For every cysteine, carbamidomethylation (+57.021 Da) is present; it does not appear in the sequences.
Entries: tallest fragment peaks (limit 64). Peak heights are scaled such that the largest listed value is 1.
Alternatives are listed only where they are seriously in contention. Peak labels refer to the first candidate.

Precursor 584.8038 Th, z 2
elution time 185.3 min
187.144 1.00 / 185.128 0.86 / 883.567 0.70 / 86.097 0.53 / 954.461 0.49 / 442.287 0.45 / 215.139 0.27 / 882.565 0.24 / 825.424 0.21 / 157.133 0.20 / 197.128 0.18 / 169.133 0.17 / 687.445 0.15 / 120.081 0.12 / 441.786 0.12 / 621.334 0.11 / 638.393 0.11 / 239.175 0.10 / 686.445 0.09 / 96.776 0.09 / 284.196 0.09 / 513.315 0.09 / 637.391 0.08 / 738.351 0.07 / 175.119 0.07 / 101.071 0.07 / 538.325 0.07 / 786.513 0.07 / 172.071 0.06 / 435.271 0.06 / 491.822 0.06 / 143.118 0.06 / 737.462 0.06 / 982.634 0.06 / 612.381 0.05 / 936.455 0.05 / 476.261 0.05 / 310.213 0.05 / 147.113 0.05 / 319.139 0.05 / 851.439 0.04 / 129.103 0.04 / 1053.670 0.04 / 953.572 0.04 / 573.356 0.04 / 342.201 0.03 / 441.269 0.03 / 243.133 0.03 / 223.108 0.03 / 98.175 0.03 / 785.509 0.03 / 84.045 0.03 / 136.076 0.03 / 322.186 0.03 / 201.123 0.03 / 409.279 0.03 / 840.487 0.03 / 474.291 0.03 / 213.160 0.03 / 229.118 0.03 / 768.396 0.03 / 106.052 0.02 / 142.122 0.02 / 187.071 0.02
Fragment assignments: 175.119 = y1, 322.186 = y2, 435.271 = y3, 621.334 = y5, 768.396 = y6, 825.424 = y7, 954.461 = y8, 215.139 = b2, 936.455 = y8-18, 197.128 = b2-18, 187.144 = a2, 84.045 = immonium E-18, 86.097 = immonium L/I, 120.081 = immonium F
Putative peptide: TIEGFGELFR, very high, 99%
PTMs: none | Chemical formula: C54H81N13O16 | Precursor mass error: +0.5 ppm | Explained intensity: 39% | Backbone bonds with an ion: 7 of 9 | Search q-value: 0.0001 | Stretches of unproven order: T1-I2, G6-E7

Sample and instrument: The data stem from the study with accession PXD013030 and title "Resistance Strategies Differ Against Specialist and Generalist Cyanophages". enzyme=trypsin. The spectra come from Q Exactive, and fragmentation was by HCD.